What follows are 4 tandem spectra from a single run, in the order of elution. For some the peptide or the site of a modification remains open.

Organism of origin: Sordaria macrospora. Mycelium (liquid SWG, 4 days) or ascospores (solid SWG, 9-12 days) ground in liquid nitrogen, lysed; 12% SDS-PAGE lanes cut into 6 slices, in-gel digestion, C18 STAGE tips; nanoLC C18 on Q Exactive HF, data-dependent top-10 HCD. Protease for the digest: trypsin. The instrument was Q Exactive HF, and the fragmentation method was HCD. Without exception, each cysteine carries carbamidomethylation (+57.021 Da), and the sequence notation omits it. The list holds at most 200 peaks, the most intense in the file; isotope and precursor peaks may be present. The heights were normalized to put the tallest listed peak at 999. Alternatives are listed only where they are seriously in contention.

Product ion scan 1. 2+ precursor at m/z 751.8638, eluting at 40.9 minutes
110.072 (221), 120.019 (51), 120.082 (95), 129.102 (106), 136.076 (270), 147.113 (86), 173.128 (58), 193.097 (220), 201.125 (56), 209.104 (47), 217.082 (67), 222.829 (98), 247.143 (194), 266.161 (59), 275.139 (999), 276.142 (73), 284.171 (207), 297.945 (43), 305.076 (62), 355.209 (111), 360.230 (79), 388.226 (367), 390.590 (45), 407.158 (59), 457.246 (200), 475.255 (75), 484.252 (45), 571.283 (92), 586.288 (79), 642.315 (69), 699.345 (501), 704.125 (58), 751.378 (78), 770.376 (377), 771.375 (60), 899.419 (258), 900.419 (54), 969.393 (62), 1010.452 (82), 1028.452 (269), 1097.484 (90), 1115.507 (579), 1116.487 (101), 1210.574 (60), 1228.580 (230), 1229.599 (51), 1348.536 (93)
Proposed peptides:
#1 [+27.9949]-FVLSEEAGASEAHK (prob. 90%)
Molecular formula: C65H99N17O24
Theoretical neutral mass: 1501.7049 Da
Error: +5.4 ppm
Matched intensity: 82%
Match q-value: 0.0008
Protein: Nitronate monooxygenase domain-containing protein (SMACR_01661, A0A8S9A171)
Taxon: Sordaria macrospora
Precursor neutral mass: 1501.713 Da
Fragment annotation: 147.11 = y1, 284.17 = y2, 355.21 = y3, 484.25 = y4, 571.28 = y5, 642.32 = y6, 699.35 = y7, 770.38 = y8, 899.42 = y9, 1028.45 = y10, 1115.51 = y11, 1228.58 = y12, 275.14 = b2, 388.23 = b3, 475.26 = b4, 129.10 = y1-H2O, 266.16 = y2-H2O, 1010.45 = y10-H2O, 1097.48 = y11-H2O, 1210.57 = y12-H2O, 457.25 = b4-H2O, 586.29 = b5-H2O, 247.14 = a2, 360.23 = a3, 173.13 = internal LS-CO, 201.13 = internal LS, 209.10 = internal AH, 217.08 = internal SE, 110.07 = imm(H), 120.08 = imm(F), 276.14 = b2 isotope, 771.38 = y8 isotope, 900.42 = y9 isotope

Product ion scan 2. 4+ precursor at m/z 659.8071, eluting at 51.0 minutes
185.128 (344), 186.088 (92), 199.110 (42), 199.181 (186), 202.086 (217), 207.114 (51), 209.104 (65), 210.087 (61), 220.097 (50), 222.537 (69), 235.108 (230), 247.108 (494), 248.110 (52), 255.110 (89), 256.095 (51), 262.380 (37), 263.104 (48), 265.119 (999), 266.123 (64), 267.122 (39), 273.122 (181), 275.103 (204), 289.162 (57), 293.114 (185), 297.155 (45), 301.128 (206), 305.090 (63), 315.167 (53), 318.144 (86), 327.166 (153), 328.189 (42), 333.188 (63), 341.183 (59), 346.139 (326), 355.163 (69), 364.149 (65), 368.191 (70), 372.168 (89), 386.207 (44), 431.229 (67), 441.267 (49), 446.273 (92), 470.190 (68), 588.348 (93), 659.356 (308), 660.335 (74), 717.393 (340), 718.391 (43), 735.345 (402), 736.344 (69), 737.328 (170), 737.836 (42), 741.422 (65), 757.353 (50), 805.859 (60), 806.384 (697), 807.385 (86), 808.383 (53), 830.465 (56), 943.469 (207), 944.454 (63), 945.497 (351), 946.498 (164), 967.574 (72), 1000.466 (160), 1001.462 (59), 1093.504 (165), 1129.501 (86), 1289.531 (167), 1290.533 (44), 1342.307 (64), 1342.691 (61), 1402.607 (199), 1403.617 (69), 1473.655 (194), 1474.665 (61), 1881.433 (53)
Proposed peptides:
#1 EYALANSLYHALCEGHACEISAR at M+1 (prob. 80%)
#2 EYALAN[+0.9840]SLYHALCEGHACEISAR (prob. 20%)
Either deamidation, or the instrument picked a heavier isotope.
Protein: ATP synthase subunit gamma (SMACR_04615, A0A8S9A2K9)
Taxon: Sordaria macrospora
Precursor neutral mass: 2635.199 Da (M+1 peak)
Fragment annotation under the best match: 333.19 = y3, 446.27 = y4, 735.35 = y6, 806.38 = y7, 1000.47 = y9, 1129.50 = y10, 1289.53 = y11, 1402.61 = y12, 1473.66 = y13, 737.33 = y13++, 805.86 = y14++, 293.11 = b2, 364.15 = b3, 275.10 = b2-H2O, 346.14 = b3-H2O, 265.12 = a2, 185.13 = internal AL, 186.09 = internal AN, 207.11 = internal YA-CO, 209.10 = internal HA, 235.11 = internal YA, 266.12 = internal GHA, 297.16 = internal NSL-H2O, 301.13 = internal YH, 315.17 = internal NSL, 372.17 = internal YHA, 736.34 = y6 isotope, 807.39 = y7 isotope, 808.38 = y7 2nd isotope, 1001.46 = y9 isotope, 1290.53 = y11 isotope, 1403.62 = y12 isotope, 1474.67 = y13 isotope

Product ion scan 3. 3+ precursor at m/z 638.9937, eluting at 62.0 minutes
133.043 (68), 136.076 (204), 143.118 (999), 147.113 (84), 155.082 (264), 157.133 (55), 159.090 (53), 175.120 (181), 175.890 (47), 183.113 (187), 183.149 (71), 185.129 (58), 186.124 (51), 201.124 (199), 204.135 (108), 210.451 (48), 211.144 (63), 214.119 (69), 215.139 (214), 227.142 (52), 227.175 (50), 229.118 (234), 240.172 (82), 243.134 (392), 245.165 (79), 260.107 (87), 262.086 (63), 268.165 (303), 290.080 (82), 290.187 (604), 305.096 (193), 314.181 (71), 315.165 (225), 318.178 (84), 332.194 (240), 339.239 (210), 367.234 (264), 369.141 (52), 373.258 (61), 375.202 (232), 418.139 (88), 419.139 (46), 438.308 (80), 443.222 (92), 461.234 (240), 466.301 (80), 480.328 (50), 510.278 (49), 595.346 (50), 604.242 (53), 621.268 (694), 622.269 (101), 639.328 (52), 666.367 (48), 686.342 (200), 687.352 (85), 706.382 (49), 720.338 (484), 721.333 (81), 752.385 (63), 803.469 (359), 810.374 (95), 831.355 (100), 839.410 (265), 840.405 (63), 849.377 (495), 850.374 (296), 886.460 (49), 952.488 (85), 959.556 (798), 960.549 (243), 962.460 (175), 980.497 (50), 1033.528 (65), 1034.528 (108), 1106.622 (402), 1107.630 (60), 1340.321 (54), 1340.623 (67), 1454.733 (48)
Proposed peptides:
#1 GPLVVEEDLLEVCEQGK at M+1 (prob. 99%)
Molecular formula: C82H136N20O30S
Theoretical neutral mass: 1912.9452 Da
Matched intensity: 41%
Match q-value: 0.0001
Protein: D-3-phosphoglycerate dehydrogenase (SMACR_01573, A0A8S9A2F5)
Taxon: Sordaria macrospora
Precursor neutral mass: 1913.959 Da (M+1 peak)
Fragment annotation: 147.11 = y1, 204.14 = y2, 332.19 = y3, 461.23 = y4, 621.27 = y5, 720.34 = y6, 849.38 = y7, 962.46 = y8, 155.08 = b2, 268.17 = b3, 367.23 = b4, 466.30 = b5, 595.35 = b6, 839.41 = b8, 952.49 = b9, 186.12 = y2-H2O, 314.18 = y3-H2O, 315.17 = y3-NH3, 443.22 = y4-H2O, 604.24 = y5-NH3, 831.36 = y7-H2O, 706.38 = b7-H2O, 240.17 = a3, 339.24 = a4, 438.31 = a5, 418.14 = internal CEQ, 133.04 = imm(C(cam)), 419.14 = internal CEQ isotope, 622.27 = y5 isotope, 850.37 = y7 isotope

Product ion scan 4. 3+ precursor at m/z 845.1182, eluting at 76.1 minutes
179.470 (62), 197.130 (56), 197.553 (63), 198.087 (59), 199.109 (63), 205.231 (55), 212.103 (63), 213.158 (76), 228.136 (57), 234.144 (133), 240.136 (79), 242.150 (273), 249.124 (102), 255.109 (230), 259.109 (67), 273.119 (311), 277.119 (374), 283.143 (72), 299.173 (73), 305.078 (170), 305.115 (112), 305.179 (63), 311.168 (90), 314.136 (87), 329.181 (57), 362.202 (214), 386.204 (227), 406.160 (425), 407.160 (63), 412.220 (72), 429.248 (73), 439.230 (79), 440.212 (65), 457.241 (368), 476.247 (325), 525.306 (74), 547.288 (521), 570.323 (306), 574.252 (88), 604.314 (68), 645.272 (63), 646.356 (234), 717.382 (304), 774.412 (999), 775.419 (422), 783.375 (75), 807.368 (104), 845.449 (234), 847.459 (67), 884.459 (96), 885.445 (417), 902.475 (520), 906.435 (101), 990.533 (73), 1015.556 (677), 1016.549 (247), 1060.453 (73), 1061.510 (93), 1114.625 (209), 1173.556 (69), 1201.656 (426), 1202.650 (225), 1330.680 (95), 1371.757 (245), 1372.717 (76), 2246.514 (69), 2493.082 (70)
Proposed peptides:
#1 GSQIAIFGAGCVGLSVIQGAVANGASK at M+1 (prob. 99%)
Molecular formula: C109H182N32O35S
Theoretical neutral mass: 2531.3166 Da
Matched intensity: 68%
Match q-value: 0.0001
Protein: S-(hydroxymethyl)glutathione dehydrogenase (SMACR_06557, A0A8S8ZYN4)
Taxon: Sordaria macrospora
Precursor neutral mass: 2532.333 Da (M+1 peak)
Fragment annotation: 234.14 = y2, 305.18 = y3, 362.20 = y4, 476.25 = y5, 547.29 = y6, 646.36 = y7, 1015.56 = y11, 1114.63 = y12, 1201.66 = y13, 1371.76 = y15, 273.12 = b3, 386.20 = b4, 457.24 = b5, 570.32 = b6, 717.38 = b7, 774.41 = b8, 902.48 = b10, 255.11 = b3-H2O, 439.23 = b5-H2O, 440.21 = b5-NH3, 884.46 = b10-H2O, 885.45 = b10-NH3, 429.25 = a5, 213.16 = internal VI, 228.14 = internal GAV, 242.15 = internal QI, 299.17 = internal IQG, 329.18 = internal SQI, 775.42 = b8 isotope, 1202.65 = y13 isotope